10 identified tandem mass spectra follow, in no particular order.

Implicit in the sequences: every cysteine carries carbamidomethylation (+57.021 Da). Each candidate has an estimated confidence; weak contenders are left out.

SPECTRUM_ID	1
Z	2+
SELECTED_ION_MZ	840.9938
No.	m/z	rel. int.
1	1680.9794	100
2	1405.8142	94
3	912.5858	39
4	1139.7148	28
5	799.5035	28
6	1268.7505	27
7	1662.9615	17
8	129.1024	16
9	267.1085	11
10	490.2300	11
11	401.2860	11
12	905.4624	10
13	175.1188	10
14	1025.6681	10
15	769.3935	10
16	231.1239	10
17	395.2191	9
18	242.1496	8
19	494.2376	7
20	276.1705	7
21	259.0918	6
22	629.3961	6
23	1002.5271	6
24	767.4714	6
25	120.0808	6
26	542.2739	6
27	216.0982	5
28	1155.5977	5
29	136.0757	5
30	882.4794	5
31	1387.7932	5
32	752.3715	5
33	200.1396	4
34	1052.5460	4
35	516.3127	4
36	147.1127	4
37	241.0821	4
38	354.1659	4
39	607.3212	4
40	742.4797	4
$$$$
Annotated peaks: 175.1188 [y(1)] | 401.2860 [y(3)] | 516.3127 [y(4)] | 629.3961 [y(5)] | 742.4797 [y(6)] | 799.5035 [y(7)] | 912.5858 [y(8)] | 1025.6681 [y(9)] | 1139.7148 [y(10)] | 1268.7505 [y(11)] | 1405.8142 [y(12)] | 276.1705 [b(2)] | 542.2739 [b(4)] | 769.3935 [b(6)] | 882.4794 [b(7)] | 1387.7932 [y(12)-H2O] | 395.2191 [b(3)-H2O] | 752.3715 [b(6)-NH3] | 1680.9794 [prec] | 267.1085 [internal HE] | 494.2376 [internal HENI] | 120.0808 [immonium F]
Best match: FKHENIIGILDIIR (prob. 99%)
PTMs: none; Molecular formula: C78H129N21O20; Bond coverage: 11 of 13

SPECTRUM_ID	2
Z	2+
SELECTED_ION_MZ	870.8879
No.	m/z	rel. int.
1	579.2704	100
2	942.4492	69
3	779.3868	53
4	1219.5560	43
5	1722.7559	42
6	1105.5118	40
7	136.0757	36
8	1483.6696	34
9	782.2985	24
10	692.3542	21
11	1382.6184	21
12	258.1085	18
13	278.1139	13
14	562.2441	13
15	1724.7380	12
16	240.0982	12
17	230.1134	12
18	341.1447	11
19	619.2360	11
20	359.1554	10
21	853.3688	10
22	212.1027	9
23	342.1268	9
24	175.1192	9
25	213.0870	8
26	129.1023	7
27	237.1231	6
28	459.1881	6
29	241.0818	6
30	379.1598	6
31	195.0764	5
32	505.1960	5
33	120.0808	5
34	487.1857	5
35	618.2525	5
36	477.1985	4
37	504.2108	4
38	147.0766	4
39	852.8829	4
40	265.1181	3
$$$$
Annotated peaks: 175.1192 [y(1)] | 579.2704 [y(4)] | 692.3542 [y(5)] | 779.3868 [y(6)] | 942.4492 [y(7)] | 1105.5118 [y(8)] | 1219.5560 [y(9)] | 1382.6184 [y(10)] | 1483.6696 [y(11)] | 258.1085 [b(2)] | 359.1554 [b(3)] | 562.2441 [y(4)-NH3] | 240.0982 [b(2)-H2O] | 241.0818 [b(2)-NH3] | 341.1447 [b(3)-H2O] | 342.1268 [b(3)-NH3] | 504.2108 [b(4)-H2O] | 505.1960 [b(4)-NH3] | 618.2525 [b(5)-H2O] | 619.2360 [b(5)-NH3] | 782.2985 [b(6)-NH3] | 230.1134 [a(2)] | 237.1231 [internal TY-CO] | 265.1181 [internal TY] | 278.1139 [internal YN] | 379.1598 [internal TYN] | 120.0808 [immonium F] | 136.0757 [immonium Y]
Best match: QETYNYYSLPFCR (prob. 99%)
PTMs: only the fixed ones; Molecular formula: C79H109N19O24S; Bond coverage: 9 of 12

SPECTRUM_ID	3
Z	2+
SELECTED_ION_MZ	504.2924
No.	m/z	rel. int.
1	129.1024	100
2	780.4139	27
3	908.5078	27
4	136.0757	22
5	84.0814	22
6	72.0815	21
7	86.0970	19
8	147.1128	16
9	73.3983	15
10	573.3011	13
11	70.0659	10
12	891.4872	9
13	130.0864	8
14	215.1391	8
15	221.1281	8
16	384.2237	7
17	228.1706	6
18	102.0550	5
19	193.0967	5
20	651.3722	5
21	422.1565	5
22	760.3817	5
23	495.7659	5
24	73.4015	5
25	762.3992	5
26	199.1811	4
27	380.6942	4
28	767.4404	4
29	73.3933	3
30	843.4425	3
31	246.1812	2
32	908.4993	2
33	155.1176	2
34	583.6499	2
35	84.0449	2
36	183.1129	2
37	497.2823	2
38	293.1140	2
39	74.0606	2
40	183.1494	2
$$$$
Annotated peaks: 147.1128 [y(1)] | 246.1812 [y(2)] | 651.3722 [y(5)] | 780.4139 [y(6)] | 908.5078 [y(7)] | 228.1706 [b(2)] | 762.3992 [b(6)] | 129.1024 [y(1)-H2O] | 130.0864 [y(1)-NH3] | 891.4872 [y(7)-NH3] | 293.1140 [internal EY] | 422.1565 [internal EYE] | 72.0815 [immonium V] | 84.0449 [immonium E-H2O] | 84.0814 [immonium K-NH3] | 86.0970 [immonium L/I] | 102.0550 [immonium E] | 136.0757 [immonium Y]
Best match: VKEYELVK (prob. 99%)
PTMs: none; Molecular formula: C47H78N10O14; Bond coverage: 5 of 7

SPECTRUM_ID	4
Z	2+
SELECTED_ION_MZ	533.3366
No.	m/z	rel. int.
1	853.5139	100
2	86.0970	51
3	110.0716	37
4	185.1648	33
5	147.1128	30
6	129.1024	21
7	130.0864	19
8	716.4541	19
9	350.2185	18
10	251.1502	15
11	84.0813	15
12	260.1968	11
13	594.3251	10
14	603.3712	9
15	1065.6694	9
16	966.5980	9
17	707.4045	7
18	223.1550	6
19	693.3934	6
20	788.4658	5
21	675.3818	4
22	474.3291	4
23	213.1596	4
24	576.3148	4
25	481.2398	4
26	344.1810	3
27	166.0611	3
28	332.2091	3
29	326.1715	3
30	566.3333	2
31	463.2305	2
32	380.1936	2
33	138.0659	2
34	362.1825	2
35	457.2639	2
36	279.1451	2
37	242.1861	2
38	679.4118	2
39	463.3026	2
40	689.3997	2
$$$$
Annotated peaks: 147.1128 [y(1)] | 260.1968 [y(2)] | 474.3291 [y(4)] | 603.3712 [y(5)] | 716.4541 [y(6)] | 853.5139 [y(7)] | 966.5980 [y(8)] | 213.1596 [b(2)] | 350.2185 [b(3)] | 463.3026 [b(4)] | 693.3934 [b(6)] | 129.1024 [y(1)-H2O] | 130.0864 [y(1)-NH3] | 242.1861 [y(2)-H2O] | 332.2091 [b(3)-H2O] | 675.3818 [b(6)-H2O] | 788.4658 [b(7)-H2O] | 185.1648 [a(2)] | 1065.6694 [prec] | 223.1550 [internal IH-CO] | 251.1502 [internal IH] | 326.1715 [internal LET-H2O] | 344.1810 [internal LET] | 362.1825 [internal HLE-H2O] | 380.1936 [internal HLE] | 457.2639 [internal LETL] | 481.2398 [internal HLET] | 84.0813 [immonium K-NH3] | 86.0970 [immonium L/I] | 110.0716 [immonium H]
Best match: VIHLETLLK (prob. 99%)
PTMs: none; Molecular formula: C50H88N12O13; Bond coverage: 8 of 8

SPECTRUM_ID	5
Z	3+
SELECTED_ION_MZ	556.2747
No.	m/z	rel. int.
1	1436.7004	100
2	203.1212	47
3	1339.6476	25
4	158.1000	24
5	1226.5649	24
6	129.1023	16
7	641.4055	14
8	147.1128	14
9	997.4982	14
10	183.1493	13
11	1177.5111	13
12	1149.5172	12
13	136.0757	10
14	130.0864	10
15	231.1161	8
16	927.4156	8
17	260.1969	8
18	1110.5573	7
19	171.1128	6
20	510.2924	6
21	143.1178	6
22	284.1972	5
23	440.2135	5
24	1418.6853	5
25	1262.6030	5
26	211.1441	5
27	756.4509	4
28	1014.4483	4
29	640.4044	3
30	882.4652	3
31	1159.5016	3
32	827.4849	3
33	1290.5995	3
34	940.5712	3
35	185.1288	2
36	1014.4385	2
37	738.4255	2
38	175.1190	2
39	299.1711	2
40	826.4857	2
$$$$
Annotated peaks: 147.1128 [y(1)] | 260.1969 [y(2)] | 510.2924 [y(4)] | 882.4652 [y(7)] | 997.4982 [y(8)] | 1226.5649 [y(10)] | 1339.6476 [y(11)] | 1436.7004 [y(12)] | 231.1161 [b(2)] | 129.1023 [y(1)-H2O] | 130.0864 [y(1)-NH3] | 1418.6853 [y(12)-H2O] | 203.1212 [a(2)] | 183.1493 [internal PL-CO] | 211.1441 [internal PL] | 440.2135 [internal PLND] | 136.0757 [immonium Y]
Best match: MVPLNDDRTDSYLK (prob. 99%)
PTMs: none; Molecular formula: C71H115N19O25S; Bond coverage: 8 of 13

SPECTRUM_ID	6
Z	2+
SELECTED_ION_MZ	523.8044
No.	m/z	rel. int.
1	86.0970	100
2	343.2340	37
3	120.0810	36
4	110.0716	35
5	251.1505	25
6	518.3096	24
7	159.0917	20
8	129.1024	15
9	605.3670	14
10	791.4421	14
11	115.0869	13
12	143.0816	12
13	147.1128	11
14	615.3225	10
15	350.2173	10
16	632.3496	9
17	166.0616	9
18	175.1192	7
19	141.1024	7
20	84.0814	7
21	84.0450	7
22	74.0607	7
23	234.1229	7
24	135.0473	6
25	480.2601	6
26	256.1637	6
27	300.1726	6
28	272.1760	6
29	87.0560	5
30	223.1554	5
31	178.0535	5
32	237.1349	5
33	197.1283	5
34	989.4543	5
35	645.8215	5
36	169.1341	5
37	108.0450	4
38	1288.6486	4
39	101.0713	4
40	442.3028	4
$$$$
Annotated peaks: 147.1128 [y(1)] | 343.2340 [y(3)] | 442.3028 [y(4)] | 605.3670 [y(5)] | 791.4421 [y(6)] | 143.0816 [b(2)] | 256.1637 [b(3)] | 129.1024 [y(1)-H2O] | 115.0869 [a(2)] | 169.1341 [internal VP-CO] | 197.1283 [internal VP] | 272.1760 [internal LW-CO] | 300.1726 [internal LW] | 84.0814 [immonium K-NH3] | 86.0970 [immonium L/I] | 159.0917 [immonium W]
Best match: AALWYVPVK (prob. 99%)
PTMs: none; Molecular formula: C53H79N11O11; Bond coverage: 6 of 8

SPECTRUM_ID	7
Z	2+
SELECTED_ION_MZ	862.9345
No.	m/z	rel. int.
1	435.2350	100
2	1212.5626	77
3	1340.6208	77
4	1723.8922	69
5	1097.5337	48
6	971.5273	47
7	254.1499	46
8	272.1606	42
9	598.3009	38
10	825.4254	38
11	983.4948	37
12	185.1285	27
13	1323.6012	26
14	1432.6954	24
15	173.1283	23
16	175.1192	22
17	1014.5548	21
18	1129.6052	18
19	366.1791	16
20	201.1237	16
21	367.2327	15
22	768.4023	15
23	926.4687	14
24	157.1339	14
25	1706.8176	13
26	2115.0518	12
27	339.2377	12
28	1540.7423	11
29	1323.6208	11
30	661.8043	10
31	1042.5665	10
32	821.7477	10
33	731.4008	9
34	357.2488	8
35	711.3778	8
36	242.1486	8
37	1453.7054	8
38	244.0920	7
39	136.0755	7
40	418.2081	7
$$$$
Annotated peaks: 175.1192 [y(1)] | 435.2350 [y(3)] | 598.3009 [y(4)] | 711.3778 [y(5)] | 768.4023 [y(6)] | 825.4254 [y(7)] | 926.4687 [y(8)] | 983.4948 [y(9)] | 1097.5337 [y(10)] | 1212.5626 [y(11)] | 1340.6208 [y(12)] | 1453.7054 [y(13)] | 1540.7423 [y(14)] | 185.1285 [b(2)] | 272.1606 [b(3)] | 418.2081 [y(3)-NH3] | 1323.6012 [y(12)-NH3] | 661.8043 [y(12)-H2O^2] | 254.1499 [b(3)-H2O] | 367.2327 [b(4)-H2O] | 157.1339 [a(2)] | 173.1283 [internal SI-CO] | 201.1237 [internal SI] | 242.1486 [internal IQ] | 244.0920 [internal QD] | 136.0755 [immonium Y]
Best match: IASIQDNGTGGLYPYR (prob. 99%)
PTMs: none; Molecular formula: C76H117N21O25; Bond coverage: 13 of 15

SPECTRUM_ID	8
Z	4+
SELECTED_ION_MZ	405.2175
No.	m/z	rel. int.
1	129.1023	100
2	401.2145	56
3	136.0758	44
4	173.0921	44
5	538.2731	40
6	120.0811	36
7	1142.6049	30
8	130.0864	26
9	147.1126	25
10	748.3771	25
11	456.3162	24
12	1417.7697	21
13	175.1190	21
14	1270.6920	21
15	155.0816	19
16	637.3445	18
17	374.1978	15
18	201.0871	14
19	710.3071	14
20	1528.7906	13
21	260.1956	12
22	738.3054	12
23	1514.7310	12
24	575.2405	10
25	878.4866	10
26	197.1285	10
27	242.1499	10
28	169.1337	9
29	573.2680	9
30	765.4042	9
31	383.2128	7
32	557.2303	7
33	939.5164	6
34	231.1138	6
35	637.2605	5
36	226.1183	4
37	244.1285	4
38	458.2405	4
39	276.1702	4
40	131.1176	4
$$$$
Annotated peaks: 147.1126 [y(1)] | 260.1956 [y(2)] | 456.3162 [y(4)] | 1142.6049 [y(10)] | 1270.6920 [y(11)] | 1417.7697 [y(12)] | 201.0871 [b(2)] | 129.1023 [y(1)-H2O] | 130.0864 [y(1)-NH3] | 939.5164 [y(8)-NH3] | 1528.7906 [y(13)-H2O] | 765.4042 [y(13)-NH3^2] | 458.2405 [b(4)-H2O] | 173.0921 [a(2)] | 120.0811 [immonium F]
Best match: AEFKADQEDKPVLK (prob. 90%)
PTMs: none; Molecular formula: C72H116N18O24; Bond coverage: 6 of 13

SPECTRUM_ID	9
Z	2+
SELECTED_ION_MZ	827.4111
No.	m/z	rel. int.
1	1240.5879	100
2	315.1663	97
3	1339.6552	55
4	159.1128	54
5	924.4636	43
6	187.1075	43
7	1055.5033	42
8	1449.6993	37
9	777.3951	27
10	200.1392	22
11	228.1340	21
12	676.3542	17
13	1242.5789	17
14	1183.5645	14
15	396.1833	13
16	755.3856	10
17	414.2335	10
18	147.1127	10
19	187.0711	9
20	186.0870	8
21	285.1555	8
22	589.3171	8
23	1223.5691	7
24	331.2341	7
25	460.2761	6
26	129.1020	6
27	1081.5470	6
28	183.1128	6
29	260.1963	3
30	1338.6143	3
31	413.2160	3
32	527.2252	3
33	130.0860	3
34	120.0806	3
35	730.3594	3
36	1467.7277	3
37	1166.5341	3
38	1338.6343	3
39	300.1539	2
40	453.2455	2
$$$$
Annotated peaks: 147.1127 [y(1)] | 260.1963 [y(2)] | 331.2341 [y(3)] | 460.2761 [y(4)] | 589.3171 [y(5)] | 676.3542 [y(6)] | 777.3951 [y(7)] | 924.4636 [y(8)] | 1055.5033 [y(9)] | 1183.5645 [y(10)] | 1240.5879 [y(11)] | 1339.6552 [y(12)] | 187.1075 [b(2)] | 315.1663 [b(3)] | 414.2335 [b(4)] | 730.3594 [b(7)] | 129.1020 [y(1)-H2O] | 130.0860 [y(1)-NH3] | 1166.5341 [y(10)-NH3] | 1223.5691 [y(11)-NH3] | 1449.6993 [y(13)-H2O] | 453.2455 [b(5)-H2O] | 159.1128 [a(2)] | 186.0870 [internal GQ] | 200.1392 [internal VQ-CO] | 228.1340 [internal VQ] | 285.1555 [internal QVG] | 413.2160 [internal QVGQ] | 120.0806 [immonium F]
Best match: SVQVGQMFTSEEALK (prob. 99%)
PTMs: none; Molecular formula: C71H116N18O25S; Bond coverage: 13 of 14

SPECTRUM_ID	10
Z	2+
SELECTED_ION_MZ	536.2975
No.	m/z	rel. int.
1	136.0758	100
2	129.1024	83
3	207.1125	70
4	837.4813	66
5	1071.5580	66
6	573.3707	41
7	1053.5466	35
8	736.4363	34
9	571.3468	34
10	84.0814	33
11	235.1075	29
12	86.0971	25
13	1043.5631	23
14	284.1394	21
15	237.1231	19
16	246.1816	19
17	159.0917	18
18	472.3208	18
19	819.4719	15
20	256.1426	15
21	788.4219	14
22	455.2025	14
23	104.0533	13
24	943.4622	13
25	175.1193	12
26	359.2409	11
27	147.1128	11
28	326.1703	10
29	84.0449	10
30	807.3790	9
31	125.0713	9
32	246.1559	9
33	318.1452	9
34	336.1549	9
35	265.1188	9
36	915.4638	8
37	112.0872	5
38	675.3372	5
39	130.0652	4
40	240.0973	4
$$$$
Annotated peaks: 175.1193 [y(1)] | 246.1559 [y(2)] | 359.2409 [y(3)] | 472.3208 [y(4)] | 573.3707 [y(5)] | 736.4363 [y(6)] | 837.4813 [y(7)] | 235.1075 [b(2)] | 336.1549 [b(3)] | 819.4719 [y(7)-H2O] | 318.1452 [b(3)-H2O] | 207.1125 [a(2)] | 237.1231 [internal YT-CO] | 265.1188 [internal YT] | 86.0971 [immonium L/I] | 112.0872 [immonium R-NH3] | 136.0758 [immonium Y]
Best match: AYTYTLLAR (prob. 99%)
PTMs: none; Molecular formula: C50H78N12O14; Bond coverage: 7 of 8

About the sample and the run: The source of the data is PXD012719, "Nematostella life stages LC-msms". Sample organism: Nematostella vectensis. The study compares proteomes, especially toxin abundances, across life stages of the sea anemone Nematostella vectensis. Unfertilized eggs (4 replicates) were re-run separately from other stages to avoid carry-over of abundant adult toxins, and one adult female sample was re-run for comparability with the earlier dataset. Proteolysis: trypsin. Spectra from Q Exactive. The peak lists were processed by MaxQuant, which moves fragments of known charge to their 1+ m/z.